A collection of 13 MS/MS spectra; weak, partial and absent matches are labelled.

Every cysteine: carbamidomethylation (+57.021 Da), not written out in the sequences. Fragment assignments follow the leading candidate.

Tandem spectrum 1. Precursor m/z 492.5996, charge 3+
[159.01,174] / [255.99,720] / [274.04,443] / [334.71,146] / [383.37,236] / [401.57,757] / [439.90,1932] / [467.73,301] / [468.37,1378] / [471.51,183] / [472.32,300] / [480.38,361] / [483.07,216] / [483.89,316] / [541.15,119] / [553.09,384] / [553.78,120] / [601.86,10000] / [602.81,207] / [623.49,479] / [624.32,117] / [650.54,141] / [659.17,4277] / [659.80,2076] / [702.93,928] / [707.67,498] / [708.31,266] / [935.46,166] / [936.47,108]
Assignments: 601.86 y11²⁺ | 659.17 y12²⁺ | 439.90 y12³⁺ | 468.37 y8²⁺ | 702.93 y13²⁺ | 401.57 y11³⁺ | 255.99 b3-H2O | 274.04 b3 | 553.09 y10²⁺ | 159.01 b2 | 935.46 y8 | 936.47 y8 13C
Sequence: ASDPGLPAEEPK[Label:2H(4)]EK[Label:2H(4)] (prob. 0.90)
Chemical formula: C63H94[2H]8N16O24
Precursor mass error: +1.0 ppm
Organism: Homo sapiens
Residues whose order the peaks leave open: G5-L6, P7-K14

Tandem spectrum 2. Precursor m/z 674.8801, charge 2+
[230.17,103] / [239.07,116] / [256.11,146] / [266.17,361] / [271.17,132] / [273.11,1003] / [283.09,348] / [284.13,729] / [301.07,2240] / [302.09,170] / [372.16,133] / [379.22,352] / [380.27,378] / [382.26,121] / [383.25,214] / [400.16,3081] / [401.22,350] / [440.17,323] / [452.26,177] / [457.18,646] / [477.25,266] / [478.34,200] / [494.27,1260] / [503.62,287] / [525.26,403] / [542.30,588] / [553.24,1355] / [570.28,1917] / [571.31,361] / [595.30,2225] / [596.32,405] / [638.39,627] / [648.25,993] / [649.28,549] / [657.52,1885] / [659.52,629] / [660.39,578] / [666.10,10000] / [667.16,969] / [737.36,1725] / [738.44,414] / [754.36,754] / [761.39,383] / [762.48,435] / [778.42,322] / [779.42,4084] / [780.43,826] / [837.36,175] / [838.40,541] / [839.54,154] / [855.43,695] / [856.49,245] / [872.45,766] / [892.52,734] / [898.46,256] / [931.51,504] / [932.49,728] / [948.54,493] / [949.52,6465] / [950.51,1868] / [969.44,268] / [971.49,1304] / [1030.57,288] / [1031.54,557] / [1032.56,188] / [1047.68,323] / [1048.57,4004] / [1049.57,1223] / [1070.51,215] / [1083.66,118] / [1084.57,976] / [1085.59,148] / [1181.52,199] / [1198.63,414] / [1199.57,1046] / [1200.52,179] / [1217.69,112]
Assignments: 666.10 parent-H2O²⁺ | 949.52 y9 | 779.42 y7 | 1048.57 y10 | 400.16 b3 | 301.07 b2 | 595.30 y5 | 570.28 b5 | 950.51 y9 13C | 737.36 b7-NH3 | 553.24 b5-NH3 | 494.27 y4 | 1049.57 y10 13C | 273.11 a2 | 648.25 y6-H2O | 780.43 y7 13C | 754.36 b7 | 892.52 y8 | 284.13 b2-NH3 | 932.49 y9-NH3 | 855.43 b8 | 457.18 b4 | 542.30 a5 | 1031.54 y10-NH3 | 838.40 b8-NH3 | 931.51 y9-H2O | 762.48 y7-NH3 | 1198.63 b11 | 738.44 b7-NH3 13C | 596.32 y5 13C | 761.39 y7-H2O | 380.27 y3 | 571.31 b5 13C | 401.22 b3 13C | 283.09 b2-H2O | 440.17 b4-NH3 | 1030.57 y10-H2O | 969.44 b9 | 477.25 y4-NH3 | 856.49 b8 13C | 1070.51 b10 | 383.25 b3-NH3 | 1181.52 b11-NH3 | 1032.56 y10-NH3 13C | 839.54 b8-NH3 13C | 372.16 a3
Sequence: NWVGILATNTQK[Label:2H(4)] (prob. 0.99)
Chemical formula: C60H93[2H]4N17O18
Precursor mass error: +0.6 ppm
Organism: Homo sapiens
Residues whose order the peaks leave open: N1-W2, L6-A7

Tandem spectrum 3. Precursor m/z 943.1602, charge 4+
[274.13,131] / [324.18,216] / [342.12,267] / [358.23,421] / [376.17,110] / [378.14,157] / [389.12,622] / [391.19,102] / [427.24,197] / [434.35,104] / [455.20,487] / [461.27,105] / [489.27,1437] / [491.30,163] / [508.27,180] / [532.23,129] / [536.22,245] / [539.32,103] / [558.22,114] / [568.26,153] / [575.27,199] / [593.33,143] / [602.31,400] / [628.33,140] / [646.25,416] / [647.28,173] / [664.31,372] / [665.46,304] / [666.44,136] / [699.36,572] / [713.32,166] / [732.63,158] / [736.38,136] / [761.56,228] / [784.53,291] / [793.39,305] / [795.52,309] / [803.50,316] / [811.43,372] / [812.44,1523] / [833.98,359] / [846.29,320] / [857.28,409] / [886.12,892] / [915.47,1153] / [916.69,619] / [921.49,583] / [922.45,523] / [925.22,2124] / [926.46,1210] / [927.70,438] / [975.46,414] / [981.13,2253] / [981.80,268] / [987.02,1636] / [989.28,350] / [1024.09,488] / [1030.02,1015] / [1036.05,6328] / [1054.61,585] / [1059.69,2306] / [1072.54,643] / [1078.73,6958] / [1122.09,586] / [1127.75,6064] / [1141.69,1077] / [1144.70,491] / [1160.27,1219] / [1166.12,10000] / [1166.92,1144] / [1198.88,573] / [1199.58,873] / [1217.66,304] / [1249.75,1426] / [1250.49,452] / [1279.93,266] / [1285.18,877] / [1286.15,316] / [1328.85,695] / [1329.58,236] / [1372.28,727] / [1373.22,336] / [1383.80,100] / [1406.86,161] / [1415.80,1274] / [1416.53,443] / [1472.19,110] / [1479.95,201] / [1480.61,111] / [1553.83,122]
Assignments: 1166.12 y31³⁺ | 1078.73 y29³⁺ | 1036.05 y27³⁺ | 1127.75 y30³⁺ | 1059.69 y28³⁺ | 987.02 y26³⁺ | 1249.75 y21²⁺ | 1415.80 y25²⁺ | 1160.27 y31-H2O³⁺ or y31-NH3³⁺ | 915.47 y8-H2O or y24³⁺ | 1141.69 y19²⁺ | 1030.02 y27-H2O³⁺ | 886.12 y23³⁺ | 1285.18 y22²⁺ | 1372.28 y24²⁺ | 1328.85 y23²⁺ | 389.12 b3 | 1054.61 y17²⁺ | 921.49 b8-H2O | 699.36 y6 | 646.25 b6-H2O | 811.43 b7 | 664.31 b6 | 989.28 y16²⁺ | 803.50 y13²⁺ | 793.39 b7-H2O | 536.22 b4 | 1479.95 y26²⁺ | 647.28 b6-H2O 13C
Sequence: SWDFGAFQSSSATDSSMEEIFQHLM[Oxidation]AYHQEASK selected as M+1 (prob. 0.85)
Chemical formula: C164H234N42O57S2
Organism: Homo sapiens
Residues whose order the peaks leave open: S1-W2, T13-D14, E18-I20, F21-Y27, H28-K33

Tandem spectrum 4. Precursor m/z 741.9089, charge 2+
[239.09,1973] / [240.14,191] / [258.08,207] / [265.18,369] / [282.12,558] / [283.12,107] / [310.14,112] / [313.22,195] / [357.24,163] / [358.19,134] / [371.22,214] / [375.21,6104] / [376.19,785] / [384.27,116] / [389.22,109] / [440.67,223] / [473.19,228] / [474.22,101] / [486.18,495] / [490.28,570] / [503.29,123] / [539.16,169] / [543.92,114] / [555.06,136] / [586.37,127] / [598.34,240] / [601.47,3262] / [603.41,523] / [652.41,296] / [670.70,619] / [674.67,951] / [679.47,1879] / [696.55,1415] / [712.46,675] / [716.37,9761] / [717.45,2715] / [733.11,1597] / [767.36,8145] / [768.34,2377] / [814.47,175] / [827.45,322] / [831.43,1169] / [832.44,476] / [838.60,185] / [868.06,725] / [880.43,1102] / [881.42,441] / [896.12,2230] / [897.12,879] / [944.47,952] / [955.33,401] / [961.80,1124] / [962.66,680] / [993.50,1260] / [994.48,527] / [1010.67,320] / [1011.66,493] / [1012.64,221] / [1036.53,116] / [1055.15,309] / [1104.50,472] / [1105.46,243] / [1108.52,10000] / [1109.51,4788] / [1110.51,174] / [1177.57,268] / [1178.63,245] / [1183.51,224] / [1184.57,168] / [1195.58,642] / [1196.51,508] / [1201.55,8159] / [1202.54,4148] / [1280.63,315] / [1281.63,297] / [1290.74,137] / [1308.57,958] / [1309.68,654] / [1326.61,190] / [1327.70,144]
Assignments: 1108.52 b9 | 716.37 y6 | 1201.55 y10 | 767.36 b6 | 375.21 y3 | 1109.51 b9 13C | 1202.54 y10 13C | 601.47 y10²⁺ | 717.45 y6 13C | 768.34 b6 13C | 679.47 y11²⁺ | 733.11 parent-H2O²⁺ | 993.50 b8 | 831.43 y7 | 880.43 b7 | 1308.57 b11 | 944.47 y8 | 376.19 y3 13C | 1309.68 b11 13C | 1195.58 b10 | 490.28 y4 | 282.12 b2 | 994.48 b8 13C | 603.41 y5 | 1196.51 b10 13C | 832.44 y7 13C | 1104.50 y9 | 881.42 b7 13C | 265.18 b2-NH3 | 1280.63 a11 | 652.41 b5 | 1177.57 b10-H2O | 1105.46 y9 13C | 473.19 y4-NH3 | 1183.51 y10-H2O
Sequence: [Delta:H(2)C(2)]-VRPCIDLIDSLR (prob. 0.85)
Precursor mass error: +0.5 ppm
Residues whose order the peaks leave open: none

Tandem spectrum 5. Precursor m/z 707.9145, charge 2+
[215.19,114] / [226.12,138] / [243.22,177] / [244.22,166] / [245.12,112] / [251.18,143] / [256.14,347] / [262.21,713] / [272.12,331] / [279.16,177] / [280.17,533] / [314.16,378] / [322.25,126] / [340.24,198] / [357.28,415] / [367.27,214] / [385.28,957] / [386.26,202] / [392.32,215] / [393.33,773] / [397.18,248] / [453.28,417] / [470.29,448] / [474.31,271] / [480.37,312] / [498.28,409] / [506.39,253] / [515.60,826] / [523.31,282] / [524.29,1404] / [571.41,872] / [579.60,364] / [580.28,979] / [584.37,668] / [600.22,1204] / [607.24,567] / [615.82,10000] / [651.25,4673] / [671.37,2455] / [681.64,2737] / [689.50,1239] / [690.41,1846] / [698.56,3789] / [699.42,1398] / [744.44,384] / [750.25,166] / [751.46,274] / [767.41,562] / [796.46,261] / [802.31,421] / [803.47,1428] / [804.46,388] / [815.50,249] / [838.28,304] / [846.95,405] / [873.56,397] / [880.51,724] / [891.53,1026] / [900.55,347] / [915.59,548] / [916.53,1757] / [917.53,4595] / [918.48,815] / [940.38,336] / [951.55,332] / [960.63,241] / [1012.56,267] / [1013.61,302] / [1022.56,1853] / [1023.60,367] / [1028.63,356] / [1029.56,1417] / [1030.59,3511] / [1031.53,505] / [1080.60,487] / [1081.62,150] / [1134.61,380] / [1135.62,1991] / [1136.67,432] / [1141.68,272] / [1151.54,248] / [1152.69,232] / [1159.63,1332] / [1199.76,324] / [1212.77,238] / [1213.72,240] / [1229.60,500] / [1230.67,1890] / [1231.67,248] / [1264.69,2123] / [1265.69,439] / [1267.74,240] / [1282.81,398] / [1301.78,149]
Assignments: 615.82 y10²⁺ | 651.25 y11²⁺ | 917.53 y7 | 698.56 parent-H2O²⁺ | 1030.59 y8 | 671.37 y5 | 1264.69 b11 | 1135.62 b10 | 1230.67 y10 | 1022.56 b9 | 803.47 y6 | 524.29 y4 | 1159.63 y9 | 891.53 b8 | 580.28 y9²⁺ | 385.28 b4 | 571.41 y9-H2O²⁺ | 918.48 y7 13C | 393.33 y3 | 262.21 y2-H2O | 584.37 a6 | 280.17 y2 | 1031.53 y8 13C | 470.29 a5 | 1265.69 b11 13C | 1136.67 b10 13C | 357.28 a4 | 498.28 b5 | 873.56 b8-H2O | 804.46 y6 13C | 744.44 b7 | 1023.60 b9 13C | 256.14 b3 | 900.55 y7-NH3 | 480.37 b5-H2O | 1013.61 y8-NH3 | 1141.68 y9-H2O | 1012.56 y8-H2O | 1231.67 y10 13C | 1213.72 y10-NH3 | 1212.77 y10-H2O | 367.27 b4-H2O | 386.26 b4 13C
Sequence: LAAELNK[Label:2H(4)]FMLEK[Label:2H(4)] (prob. 0.99)
Chemical formula: C64H99[2H]8N15O18S
Precursor mass error: +0.2 ppm
Organism: Homo sapiens
Residues whose order the peaks leave open: none

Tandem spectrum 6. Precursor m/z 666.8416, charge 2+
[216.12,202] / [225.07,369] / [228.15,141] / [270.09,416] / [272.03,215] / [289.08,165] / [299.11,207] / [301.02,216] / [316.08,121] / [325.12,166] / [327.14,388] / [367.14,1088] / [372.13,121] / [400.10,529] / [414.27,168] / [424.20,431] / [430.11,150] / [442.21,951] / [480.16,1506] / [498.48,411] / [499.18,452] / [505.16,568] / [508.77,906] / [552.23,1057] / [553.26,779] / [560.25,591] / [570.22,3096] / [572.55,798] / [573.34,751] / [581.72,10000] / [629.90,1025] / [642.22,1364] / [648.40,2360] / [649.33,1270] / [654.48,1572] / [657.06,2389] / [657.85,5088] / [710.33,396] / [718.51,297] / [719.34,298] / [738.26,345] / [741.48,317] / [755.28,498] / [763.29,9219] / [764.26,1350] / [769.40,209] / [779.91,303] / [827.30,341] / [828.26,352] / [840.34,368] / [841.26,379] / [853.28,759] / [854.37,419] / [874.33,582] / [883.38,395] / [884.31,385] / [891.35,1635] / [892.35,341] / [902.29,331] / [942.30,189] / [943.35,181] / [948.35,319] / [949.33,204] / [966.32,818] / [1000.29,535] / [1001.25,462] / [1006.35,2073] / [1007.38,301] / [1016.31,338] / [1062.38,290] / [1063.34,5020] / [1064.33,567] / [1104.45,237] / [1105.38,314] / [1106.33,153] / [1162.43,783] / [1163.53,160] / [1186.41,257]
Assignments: 581.72 y11²⁺ | 763.29 y7 | 657.85 parent-H2O²⁺ | 1063.34 y10 | 570.22 b6 | 1006.35 y9 | 891.35 y8 | 480.16 y4 | 764.26 y7 13C | 367.14 y3 | 552.23 b6-H2O | 442.21 b5 | 966.32 b10 | 1162.43 y11 | 853.28 b9 | 874.33 y8-NH3 | 1064.33 y10 13C | 424.20 b5-H2O | 854.37 b9 13C | 270.09 b3 | 327.14 b4 | 738.26 b8 | 892.35 y8 13C | 948.35 b10-H2O | 1007.38 y9 13C | 1186.41 b12 | 299.11 a4 | 1163.53 y11 13C
Sequence: VAVGN[Deamidated]QPADIGYK (prob. 0.95)
Chemical formula: C59H93N15O20
Precursor mass error: -2.6 ppm
Organism: Homo sapiens
Residues whose order the peaks leave open: V1-A2, P7-A8, G11-Y12

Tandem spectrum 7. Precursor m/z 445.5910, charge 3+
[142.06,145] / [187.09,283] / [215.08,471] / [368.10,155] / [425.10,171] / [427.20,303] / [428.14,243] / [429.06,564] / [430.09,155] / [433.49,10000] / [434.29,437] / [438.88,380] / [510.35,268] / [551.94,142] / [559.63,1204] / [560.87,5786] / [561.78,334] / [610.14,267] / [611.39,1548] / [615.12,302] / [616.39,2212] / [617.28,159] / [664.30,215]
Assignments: 560.87 y9²⁺ | 611.39 y10²⁺ | 215.08 b2 | 427.20 b4-H2O | 187.09 a2 | 510.35 y8²⁺ | 664.30 y5
Sequence: LTTELIMHIQK[Label:13C(6)15N(2)] (prob. 0.99)
Chemical formula: C53[13C]6H103N13[15N]2O17S
Precursor mass error: -0.6 ppm
Organism: Homo sapiens
Residues whose order the peaks leave open: E4-I6, M7-K11

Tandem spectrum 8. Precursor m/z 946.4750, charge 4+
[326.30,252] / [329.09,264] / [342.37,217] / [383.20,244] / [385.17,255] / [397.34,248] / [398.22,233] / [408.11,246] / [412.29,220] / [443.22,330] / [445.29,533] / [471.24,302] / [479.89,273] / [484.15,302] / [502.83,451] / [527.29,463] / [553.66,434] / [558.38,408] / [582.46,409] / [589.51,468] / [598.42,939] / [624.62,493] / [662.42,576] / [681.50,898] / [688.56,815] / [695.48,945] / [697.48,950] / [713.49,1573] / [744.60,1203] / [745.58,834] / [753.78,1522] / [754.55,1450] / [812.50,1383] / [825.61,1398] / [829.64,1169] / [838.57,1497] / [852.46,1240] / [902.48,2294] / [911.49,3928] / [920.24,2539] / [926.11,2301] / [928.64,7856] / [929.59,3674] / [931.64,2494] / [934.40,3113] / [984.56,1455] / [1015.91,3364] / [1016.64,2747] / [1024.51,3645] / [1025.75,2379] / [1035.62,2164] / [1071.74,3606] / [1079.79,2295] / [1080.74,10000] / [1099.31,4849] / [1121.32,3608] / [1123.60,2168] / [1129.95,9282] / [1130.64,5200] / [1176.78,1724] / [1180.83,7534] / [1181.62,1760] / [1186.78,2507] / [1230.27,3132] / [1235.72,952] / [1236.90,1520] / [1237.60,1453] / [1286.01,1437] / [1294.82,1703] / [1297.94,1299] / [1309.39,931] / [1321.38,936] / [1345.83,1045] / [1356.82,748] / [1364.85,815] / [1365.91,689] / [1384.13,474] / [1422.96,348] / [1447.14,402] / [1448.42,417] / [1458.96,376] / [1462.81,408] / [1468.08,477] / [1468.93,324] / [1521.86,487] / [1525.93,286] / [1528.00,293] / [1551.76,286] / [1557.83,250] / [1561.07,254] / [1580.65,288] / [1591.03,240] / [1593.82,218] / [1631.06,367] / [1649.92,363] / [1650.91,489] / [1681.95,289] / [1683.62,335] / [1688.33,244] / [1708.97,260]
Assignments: 1080.74 y20²⁺ | 1129.95 y21²⁺ | 1024.51 y30³⁺ | 1071.74 y20-H2O²⁺ | 1015.91 y19²⁺ | 1230.27 y23²⁺ | 934.40 y27³⁺ | 1186.78 y22²⁺ | 1035.62 b12-H2O | 1176.78 y35³⁺ | 1294.82 y24²⁺ | 713.49 b8 | 812.50 b18²⁺ | 1345.83 y12 | 695.48 b8-H2O | 598.42 b14²⁺ | 1321.38 y25-H2O²⁺ or b28²⁺ | 1557.83 y14
Sequence: TGPAATTLPDGAAAESLVESSEVAVIGFFK[Label:13C(6)15N(2)]DVESDSAK[Label:13C(6)15N(2)] (prob. 0.90)
Chemical formula: C152[13C]12H260N36[15N]4O61
Precursor mass error: -1.3 ppm
Organism: Homo sapiens
Residues whose order the peaks leave open: T1-P3, A4-L8, P9-G11, S20-A24, V25-I26, G27-K38

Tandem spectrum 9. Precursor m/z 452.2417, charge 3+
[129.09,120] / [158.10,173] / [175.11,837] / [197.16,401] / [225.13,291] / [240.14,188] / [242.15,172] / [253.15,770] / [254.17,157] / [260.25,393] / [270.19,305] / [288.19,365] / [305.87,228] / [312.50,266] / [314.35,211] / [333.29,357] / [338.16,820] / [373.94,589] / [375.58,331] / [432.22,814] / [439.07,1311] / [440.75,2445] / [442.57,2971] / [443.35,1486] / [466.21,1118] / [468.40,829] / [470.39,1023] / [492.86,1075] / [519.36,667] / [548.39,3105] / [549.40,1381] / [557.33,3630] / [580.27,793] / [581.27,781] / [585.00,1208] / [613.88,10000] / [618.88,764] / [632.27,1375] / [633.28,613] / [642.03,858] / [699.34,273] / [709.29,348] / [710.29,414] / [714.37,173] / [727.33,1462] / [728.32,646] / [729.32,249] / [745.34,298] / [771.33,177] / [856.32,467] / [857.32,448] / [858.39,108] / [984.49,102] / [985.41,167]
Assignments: 613.88 y9²⁺ | 557.33 y8²⁺ | 548.39 y8-H2O²⁺ | 466.21 y3 | 492.86 y7²⁺ | 175.11 y1 | 338.16 y2 | 580.27 y4 | 856.32 y6 | 709.29 y5 | 225.13 b2-NH3 | 242.15 b2 | 984.49 y7
Sequence: KIQ[Deamidated]KFENQYR (prob. 0.55); KIQKFEN[Deamidated]QYR (prob. 0.35)
These differ only in where the modification sits.
Organism: Homo sapiens

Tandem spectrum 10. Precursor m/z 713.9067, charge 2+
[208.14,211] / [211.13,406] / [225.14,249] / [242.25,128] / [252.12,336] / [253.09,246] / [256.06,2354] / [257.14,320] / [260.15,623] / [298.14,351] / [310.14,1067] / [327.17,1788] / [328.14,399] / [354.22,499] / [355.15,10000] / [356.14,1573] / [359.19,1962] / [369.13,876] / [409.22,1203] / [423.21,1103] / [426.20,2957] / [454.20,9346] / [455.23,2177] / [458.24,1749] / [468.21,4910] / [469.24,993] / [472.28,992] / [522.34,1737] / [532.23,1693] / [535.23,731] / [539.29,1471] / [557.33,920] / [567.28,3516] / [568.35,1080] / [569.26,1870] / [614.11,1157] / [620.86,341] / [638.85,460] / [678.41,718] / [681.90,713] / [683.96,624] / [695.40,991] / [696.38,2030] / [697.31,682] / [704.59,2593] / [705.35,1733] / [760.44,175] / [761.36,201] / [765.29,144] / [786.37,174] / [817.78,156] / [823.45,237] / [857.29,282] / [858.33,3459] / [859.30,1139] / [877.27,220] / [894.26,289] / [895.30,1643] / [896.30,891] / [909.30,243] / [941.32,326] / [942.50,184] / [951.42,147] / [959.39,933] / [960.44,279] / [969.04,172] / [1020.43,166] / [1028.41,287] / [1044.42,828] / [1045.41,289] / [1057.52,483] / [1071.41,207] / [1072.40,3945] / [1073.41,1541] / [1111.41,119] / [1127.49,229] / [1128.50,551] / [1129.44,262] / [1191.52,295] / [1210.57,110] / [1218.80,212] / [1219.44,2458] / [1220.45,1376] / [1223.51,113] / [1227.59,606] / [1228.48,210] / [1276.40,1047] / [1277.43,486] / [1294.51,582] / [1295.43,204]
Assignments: 355.15 y3 | 468.21 y4 | 1072.40 b11 | 858.33 b9 | 1219.44 b12 | 569.26 y5 | 532.23 b5 | 895.30 y9 | 356.14 y3 13C | 1073.41 b11 13C | 1220.45 b12 13C | 859.30 b9 13C | 469.24 y4 13C | 959.39 b10 | 896.30 y9 13C | 678.41 y13²⁺ | 1227.59 y12 | 1128.50 y11 | 1057.52 y10 | 941.32 b10-H2O | 1191.52 a12 | 960.44 b10 13C | 1129.44 y11 13C | 208.14 y2 | 1228.48 y12 13C | 1210.57 y12-NH3
Sequence: AQVAR[Label:13C(6)]PGGDTIFGK[Label:2H(4)] (prob. 0.99)
Chemical formula: C56[13C]6H97[2H]4N19O19
Precursor mass error: +1.0 ppm
Organism: Homo sapiens
Residues whose order the peaks leave open: P6-D9, G13-K14

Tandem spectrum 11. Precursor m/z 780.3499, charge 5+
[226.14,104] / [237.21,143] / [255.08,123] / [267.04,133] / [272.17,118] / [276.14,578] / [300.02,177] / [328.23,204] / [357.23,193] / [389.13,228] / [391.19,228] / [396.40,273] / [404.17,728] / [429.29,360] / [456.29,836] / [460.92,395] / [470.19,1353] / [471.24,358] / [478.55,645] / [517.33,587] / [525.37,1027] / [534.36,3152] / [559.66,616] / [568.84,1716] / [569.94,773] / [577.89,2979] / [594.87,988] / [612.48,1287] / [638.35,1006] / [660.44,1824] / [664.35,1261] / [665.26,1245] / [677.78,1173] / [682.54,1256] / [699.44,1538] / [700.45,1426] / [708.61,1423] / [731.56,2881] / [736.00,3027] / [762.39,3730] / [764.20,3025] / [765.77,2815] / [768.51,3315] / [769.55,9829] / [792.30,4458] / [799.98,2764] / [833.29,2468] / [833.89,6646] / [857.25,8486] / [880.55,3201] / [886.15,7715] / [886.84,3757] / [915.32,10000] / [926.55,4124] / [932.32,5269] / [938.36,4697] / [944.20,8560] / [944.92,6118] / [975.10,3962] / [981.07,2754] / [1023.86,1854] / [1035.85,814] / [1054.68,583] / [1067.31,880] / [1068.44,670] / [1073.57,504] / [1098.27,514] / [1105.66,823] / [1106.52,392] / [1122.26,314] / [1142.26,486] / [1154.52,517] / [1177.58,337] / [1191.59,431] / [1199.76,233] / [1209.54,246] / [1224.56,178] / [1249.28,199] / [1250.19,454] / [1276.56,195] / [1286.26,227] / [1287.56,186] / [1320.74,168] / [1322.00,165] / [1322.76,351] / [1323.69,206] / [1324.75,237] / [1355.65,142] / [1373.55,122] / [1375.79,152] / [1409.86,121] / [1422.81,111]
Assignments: 915.32 y24³⁺ | 944.20 y25³⁺ | 857.25 y22³⁺ | 886.15 y23³⁺ | 792.30 b7 | 534.36 b9²⁺ | 577.89 b10²⁺ | 799.98 y20³⁺ | 981.07 y16²⁺ or y26-H2O³⁺ | 699.44 y6 | 470.19 b8²⁺ | 664.35 b5 | 1067.31 b9 | 1035.85 y27³⁺ | 1068.44 b9 13C | 517.33 b4 | 1054.68 y17²⁺ | 1177.58 y10
Sequence: KSWDFGAFQSSSATDSSM[Oxidation]EEIFQHLMAYHQEASK selected as M+1 (prob. 0.85); KSWDFGAFQSSSATDSSMEEIFQHLM[Oxidation]AYHQEASK selected as M+1 (prob. 0.05)
These differ only in where the modification sits.
Chemical formula: C170H246N44O58S2
Organism: Homo sapiens
Residues whose order the peaks leave open: K1-D4, G6-A7, A13-T14, D15-S17, M18-H24, L25-Y28, H29-K34

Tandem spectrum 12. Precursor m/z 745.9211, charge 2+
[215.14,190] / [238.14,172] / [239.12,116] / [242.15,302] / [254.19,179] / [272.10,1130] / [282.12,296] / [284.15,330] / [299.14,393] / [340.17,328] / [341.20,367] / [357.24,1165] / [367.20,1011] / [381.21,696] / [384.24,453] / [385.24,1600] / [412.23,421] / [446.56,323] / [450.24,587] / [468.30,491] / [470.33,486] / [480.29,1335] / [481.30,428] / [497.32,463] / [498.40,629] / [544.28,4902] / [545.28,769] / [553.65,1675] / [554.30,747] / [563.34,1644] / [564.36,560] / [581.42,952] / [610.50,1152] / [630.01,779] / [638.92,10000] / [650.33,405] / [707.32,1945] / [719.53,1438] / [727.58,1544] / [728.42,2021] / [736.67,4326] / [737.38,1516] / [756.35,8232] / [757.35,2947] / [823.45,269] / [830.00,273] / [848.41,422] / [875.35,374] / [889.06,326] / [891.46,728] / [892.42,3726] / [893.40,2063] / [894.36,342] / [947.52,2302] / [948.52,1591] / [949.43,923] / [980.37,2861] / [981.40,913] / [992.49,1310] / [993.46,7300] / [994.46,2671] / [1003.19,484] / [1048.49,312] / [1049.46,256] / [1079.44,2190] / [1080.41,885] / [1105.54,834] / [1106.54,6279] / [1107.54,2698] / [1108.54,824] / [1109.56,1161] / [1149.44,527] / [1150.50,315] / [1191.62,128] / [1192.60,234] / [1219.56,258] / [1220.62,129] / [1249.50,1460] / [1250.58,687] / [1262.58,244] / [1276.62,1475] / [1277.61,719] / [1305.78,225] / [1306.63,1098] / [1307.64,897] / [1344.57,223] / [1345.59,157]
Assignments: 638.92 y11²⁺ | 756.35 y6 | 993.46 y8 | 1106.54 y9 | 544.28 y4 | 736.67 parent-H2O²⁺ | 892.42 y7 | 757.35 y6 13C | 1107.54 y9 13C | 994.46 y8 13C | 947.52 b9 | 893.40 y7 13C | 385.24 b4 | 948.52 b9 13C | 1276.62 y11 | 480.29 b5-H2O | 357.24 a4 | 610.50 y10²⁺ | 272.10 b3 | 1306.63 b12 | 367.20 b4-H2O | 581.42 b6-H2O | 1307.64 b12 13C | 545.28 y4 13C | 1277.61 y11 13C | 498.40 b5 | 470.33 a5 | 497.32 y8²⁺ | 875.35 y7-NH3 | 282.12 y2-H2O | 1219.56 y10 | 215.14 b2 | 254.19 b3-H2O | 1220.62 y10 13C | 1191.62 b11
Sequence: TIGILTK[Label:13C(6)15N(2)]PDLMDR[Label:13C(6)15N(4)] (prob. 0.99)
Chemical formula: C52[13C]12H113N11[15N]6O20S
Precursor mass error: -1.1 ppm
Organism: Homo sapiens
Residues whose order the peaks leave open: T1-I2, P8-D9, L10-M11

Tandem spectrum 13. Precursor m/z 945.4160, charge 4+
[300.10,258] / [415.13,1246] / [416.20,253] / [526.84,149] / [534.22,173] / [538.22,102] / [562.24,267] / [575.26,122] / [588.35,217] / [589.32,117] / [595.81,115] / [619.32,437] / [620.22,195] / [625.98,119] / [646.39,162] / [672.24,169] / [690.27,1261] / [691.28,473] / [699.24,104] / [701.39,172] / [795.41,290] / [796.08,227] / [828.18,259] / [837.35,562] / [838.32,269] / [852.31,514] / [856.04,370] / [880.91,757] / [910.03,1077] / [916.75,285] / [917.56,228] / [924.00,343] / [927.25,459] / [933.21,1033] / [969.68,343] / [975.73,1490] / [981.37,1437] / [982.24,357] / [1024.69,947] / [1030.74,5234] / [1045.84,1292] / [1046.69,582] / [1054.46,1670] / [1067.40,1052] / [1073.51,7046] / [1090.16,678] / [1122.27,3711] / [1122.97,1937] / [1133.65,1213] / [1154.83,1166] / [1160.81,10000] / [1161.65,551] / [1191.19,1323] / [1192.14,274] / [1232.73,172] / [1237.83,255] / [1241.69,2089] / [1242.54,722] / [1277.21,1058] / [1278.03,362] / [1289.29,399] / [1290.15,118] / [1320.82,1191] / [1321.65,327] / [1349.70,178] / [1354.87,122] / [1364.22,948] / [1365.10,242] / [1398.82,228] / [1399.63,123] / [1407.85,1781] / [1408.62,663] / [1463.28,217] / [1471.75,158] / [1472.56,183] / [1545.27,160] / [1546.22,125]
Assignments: 1160.81 y31³⁺ | 1073.51 y29³⁺ or b28³⁺ | 1030.74 y27³⁺ | 1122.27 y30³⁺ | 1241.69 y21²⁺ | 1407.85 y25²⁺ | 1054.46 y28³⁺ | 981.37 y16²⁺ or y26³⁺ | 1191.19 y20²⁺ | 690.27 b6 | 415.13 b3 | 1133.65 y19²⁺ | 1320.82 y23²⁺ | 1154.83 y31-H2O³⁺ or y31-NH3³⁺ | 910.03 b17²⁺ or y24³⁺ | 1277.21 y22²⁺ | 1364.22 y24²⁺ | 880.91 y23³⁺ | 1090.16 y18²⁺ | 837.35 b7 | 691.28 b6 13C | 619.32 b5 | 795.41 y13²⁺ | 838.32 b7 13C | 828.18 y21³⁺ | 300.10 b2 | 620.22 b5 13C
Sequence: [Delta:H(2)C(2)]-SWDFGAFQSSSATDSSMEEIFQHLMAYHQEASK (prob. 0.90)
Precursor mass error: -0.1 ppm
Organism: Homo sapiens
Residues whose order the peaks leave open: S1-W2, F4-G5, S16-I20, F21-K33

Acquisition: Species of origin: Homo sapiens. Protein cleavage by trypsin. Measurements were performed with LTQ Orbitrap Velos as the instrument. Fragment m/z values are accurate only to about 0.5.